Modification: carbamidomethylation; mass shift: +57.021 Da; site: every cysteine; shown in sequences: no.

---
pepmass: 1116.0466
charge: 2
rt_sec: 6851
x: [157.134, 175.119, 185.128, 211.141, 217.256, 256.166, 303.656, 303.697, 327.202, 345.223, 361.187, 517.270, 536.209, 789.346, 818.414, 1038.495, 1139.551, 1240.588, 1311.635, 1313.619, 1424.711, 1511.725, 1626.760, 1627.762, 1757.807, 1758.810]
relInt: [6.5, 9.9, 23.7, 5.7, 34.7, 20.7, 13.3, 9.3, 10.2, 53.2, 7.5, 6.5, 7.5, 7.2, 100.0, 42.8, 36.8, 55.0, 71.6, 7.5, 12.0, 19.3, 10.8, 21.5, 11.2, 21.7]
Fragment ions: y1 +R 175.119, y3 +GL 345.223, y5 +GN(deam) 517.270, y8 +PGF 818.414, y10 +GY 1038.495, y11 +T 1139.551, y12 +T 1240.588, y13 +A 1311.635, y14 +L 1424.711, y15 +S 1511.725, y16 +D 1626.760, y17 +M 1757.807, b2 +LA 185.128, b3 +A 256.166, b4 +A 327.202, b8-H2O 789.346, a2 157.134, internal-AAAF 361.187, y17 isotope 1758.810
First choice: LAAAFMDSLATTGYPGFGN(deam)GLR
Match confidence: almost certain
Also possible: nothing close
Modifications: deamidation on N19 | Chemical formula: C100H151N25O31S | Calculated mass: 2230.0729 Da | Share of listed intensity explained: 84% | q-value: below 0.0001

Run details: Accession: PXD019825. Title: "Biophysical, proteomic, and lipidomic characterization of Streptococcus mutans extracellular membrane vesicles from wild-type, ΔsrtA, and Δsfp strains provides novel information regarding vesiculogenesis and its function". Sample origin: Streptococcus mutans serotype C. Digestion enzyme: trypsin. Source instrument: Q Exactive HF.